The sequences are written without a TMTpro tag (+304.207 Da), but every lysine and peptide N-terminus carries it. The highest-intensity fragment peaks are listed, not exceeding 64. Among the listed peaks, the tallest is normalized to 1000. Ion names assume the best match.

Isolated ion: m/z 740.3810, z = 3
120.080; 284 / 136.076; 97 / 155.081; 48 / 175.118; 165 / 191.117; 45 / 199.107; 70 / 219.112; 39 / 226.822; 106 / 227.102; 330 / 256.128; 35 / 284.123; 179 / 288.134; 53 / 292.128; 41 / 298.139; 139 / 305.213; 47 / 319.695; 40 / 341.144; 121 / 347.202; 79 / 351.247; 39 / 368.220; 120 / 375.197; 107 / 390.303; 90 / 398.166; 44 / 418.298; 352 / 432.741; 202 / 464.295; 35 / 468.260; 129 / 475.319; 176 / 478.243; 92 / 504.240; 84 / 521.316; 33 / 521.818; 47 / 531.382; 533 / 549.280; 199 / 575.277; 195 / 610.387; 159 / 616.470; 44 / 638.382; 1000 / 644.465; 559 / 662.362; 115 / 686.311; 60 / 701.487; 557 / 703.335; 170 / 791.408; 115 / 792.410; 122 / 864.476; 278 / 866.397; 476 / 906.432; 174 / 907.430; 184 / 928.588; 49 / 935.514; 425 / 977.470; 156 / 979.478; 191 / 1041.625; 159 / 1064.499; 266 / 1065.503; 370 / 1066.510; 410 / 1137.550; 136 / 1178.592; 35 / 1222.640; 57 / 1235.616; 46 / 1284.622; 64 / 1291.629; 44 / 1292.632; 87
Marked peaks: y1 +R 175.12 | y3 +AE 375.20 | y4 +E 504.24 | y5 +A 575.28 | y6 +Q 703.34 | y7 +Y 866.40 | y8 +L 979.48 | y9 +S 1066.51 | y10 +A 1137.55 | y11 +F 1284.62 | b1 +I 418.30 | b2 +G 475.32 | b3 +Y 638.38 | b5 +PE 864.48 | b6 +A 935.51 | y6-NH3 686.31 | b9-H2O 1222.64 | a1 390.30 | a3 610.39 | int(AF-CO) 191.12 | int(PE-CO) 199.11 | int(AF) 219.11 | int(PE) 227.10 | int(YQ) 292.13 | int(PEA) 298.14 | immonium F 120.08 | immonium Y 136.08 | cleaved tag 305.21
Possible identities:
1. IGYPEAFASLYQAEAER 99%
PTMs: only the fixed ones
Calculated mass: 2218.1231 Da
Share of listed intensity explained: 52%
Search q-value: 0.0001
Taxon: Bdellovibrio bacteriovorus
Measured neutral mass: 2218.121 Da
Stretches of unproven order: P4-E5, A15-E16
Probably co-isolated: LLIGPEGGLSADEIAMTAR [z=3] - y3 347.20 | y4 478.24 | b2 531.38 | y5 549.28 | b3 644.47 | y6 662.36 | b4 701.49 | y7 791.41 | y8 906.43 | y9 977.47 | b8 1041.63 | y10 1064.50 | y13 1291.63

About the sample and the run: The biological source of the sample is Bdellovibrio bacteriovorus HD100. Experimental condition: strain: HD100 and K-12 MG1655; material: cell pellet; genotype: wild type; medium: Ca/HEPES buffer. Digest: trypsin. The spectra were recorded on Orbitrap Fusion Lumos.